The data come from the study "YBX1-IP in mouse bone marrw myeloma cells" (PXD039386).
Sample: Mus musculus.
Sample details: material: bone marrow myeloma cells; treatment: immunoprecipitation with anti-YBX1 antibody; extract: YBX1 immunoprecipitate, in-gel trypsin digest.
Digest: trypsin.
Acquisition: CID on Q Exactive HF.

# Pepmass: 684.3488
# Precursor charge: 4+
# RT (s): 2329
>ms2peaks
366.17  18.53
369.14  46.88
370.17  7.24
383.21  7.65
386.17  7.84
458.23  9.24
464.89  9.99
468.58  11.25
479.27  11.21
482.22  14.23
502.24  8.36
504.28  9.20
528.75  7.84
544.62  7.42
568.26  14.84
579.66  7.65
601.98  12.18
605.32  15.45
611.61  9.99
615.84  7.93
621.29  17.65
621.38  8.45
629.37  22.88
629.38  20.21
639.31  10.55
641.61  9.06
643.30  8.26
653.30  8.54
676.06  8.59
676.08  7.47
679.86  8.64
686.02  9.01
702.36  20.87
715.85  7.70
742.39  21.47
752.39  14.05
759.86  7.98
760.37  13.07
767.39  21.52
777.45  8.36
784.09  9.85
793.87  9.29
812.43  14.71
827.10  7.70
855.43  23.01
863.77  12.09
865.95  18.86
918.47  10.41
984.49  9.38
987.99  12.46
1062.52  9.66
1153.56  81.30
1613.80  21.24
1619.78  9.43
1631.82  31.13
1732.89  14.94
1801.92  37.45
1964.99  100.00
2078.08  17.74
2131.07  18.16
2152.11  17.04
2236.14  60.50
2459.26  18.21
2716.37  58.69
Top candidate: QEQLSAIYAVLDHLPEANHTSLER [0.99]
Modifications: none
Chemical formula: C119H188N34O40
Precursor error: -2.2 ppm
Explained intensity: 59%
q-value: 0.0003
Source protein: Unconventional myosin-IXb (Myo9b, Q9QY06)
Taxon: Mus musculus
Observed mass: 2733.366 Da
Stretches of unproven order: Q1-Q3, S5-A6, H13-L14, E16-N18, S21-R24
Peaks accounted for: 369.14 [b3-NH3], 386.17 [b3], 458.23 [int(EQLS)], 468.58 [y12+++], 479.27 [int(LDHL)], 482.22 [b4-NH3], 504.28 [y4], 528.75 [y9++], 544.62 [y14+++], 568.26 [b5-H2O], 605.32 [y5], 639.31 [b6-H2O], 702.36 [y12++], 742.39 [y6], 752.39 [b7-H2O], 759.86 [y13++], 760.37 [y13++ iso1], 865.95 [y15++], 987.99 [b18-H2O++], 1153.56 [y10], 1613.80 [y14-H2O], 1631.82 [y14], 1801.92 [y16], 1964.99 [y17], 2078.08 [y18], 2131.07 [y19-H2O], 2236.14 [y20], 2459.26 [y22-H2O]